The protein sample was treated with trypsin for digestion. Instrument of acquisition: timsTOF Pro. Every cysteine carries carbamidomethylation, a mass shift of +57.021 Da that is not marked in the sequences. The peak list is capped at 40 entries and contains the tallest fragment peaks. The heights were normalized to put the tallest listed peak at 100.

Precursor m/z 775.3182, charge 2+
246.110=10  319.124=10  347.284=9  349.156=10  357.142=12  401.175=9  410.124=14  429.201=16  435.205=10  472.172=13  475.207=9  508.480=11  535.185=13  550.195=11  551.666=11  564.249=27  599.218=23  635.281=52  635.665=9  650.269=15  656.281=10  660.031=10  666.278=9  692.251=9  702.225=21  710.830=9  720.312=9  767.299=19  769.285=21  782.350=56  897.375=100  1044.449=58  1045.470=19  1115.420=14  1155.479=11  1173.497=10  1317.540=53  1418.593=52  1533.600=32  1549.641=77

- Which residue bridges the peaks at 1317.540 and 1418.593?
  gap=101.053; residue=threonine (T); residue mass=101.048

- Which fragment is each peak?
  435.205 is y3 | 564.249 is y4 | 635.281 is y5 | 782.350 is y6 | 897.375 is y7 | 1044.449 is y8 | 1173.497 is y9 | 1317.540 is y11 | 1418.593 is y12 | 1115.420 is b10 | 1155.479 is y9-H2O | 650.269 is y11-H2O^2 | 1549.641 is prec | 246.110 is TGS internal

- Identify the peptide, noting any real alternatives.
  MTGSEFDFAEMER
Confidence: 0.99

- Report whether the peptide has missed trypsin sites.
  None were missed.

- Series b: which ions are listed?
  b10.

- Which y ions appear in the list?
  y3, y4, y5, y6, y7, y8, y9, y11 and y12.